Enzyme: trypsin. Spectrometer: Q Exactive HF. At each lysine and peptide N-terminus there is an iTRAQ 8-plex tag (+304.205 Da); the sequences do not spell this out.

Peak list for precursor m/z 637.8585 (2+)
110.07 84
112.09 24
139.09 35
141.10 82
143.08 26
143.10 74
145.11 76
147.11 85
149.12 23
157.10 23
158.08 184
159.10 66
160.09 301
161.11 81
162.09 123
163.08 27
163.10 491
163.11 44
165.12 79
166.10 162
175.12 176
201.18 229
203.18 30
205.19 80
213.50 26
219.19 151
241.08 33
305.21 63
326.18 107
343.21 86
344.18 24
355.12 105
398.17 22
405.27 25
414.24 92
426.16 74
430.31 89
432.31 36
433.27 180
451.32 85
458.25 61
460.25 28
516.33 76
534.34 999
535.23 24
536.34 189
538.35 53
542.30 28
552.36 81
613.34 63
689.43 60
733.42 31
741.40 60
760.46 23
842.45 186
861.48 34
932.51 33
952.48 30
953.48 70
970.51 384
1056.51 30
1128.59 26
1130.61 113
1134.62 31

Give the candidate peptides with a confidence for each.
QTQAQAPAR
Probability: 99%
Lower-ranked matches: none

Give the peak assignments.
m/z 175.12: y1
m/z 343.21: y3
m/z 414.24: y4
m/z 542.30: y5
m/z 613.34: y6
m/z 741.40: y7
m/z 842.45: y8
m/z 433.27: b1
m/z 733.42: b4
m/z 861.48: b5
m/z 932.51: b6
m/z 326.18: y3-17
m/z 405.27: a1
m/z 112.09: R-17 immonium

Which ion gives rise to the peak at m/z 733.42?
The signal at m/z 733.42 is annotated b4: the first 4 residues (QTQA), charge 1+.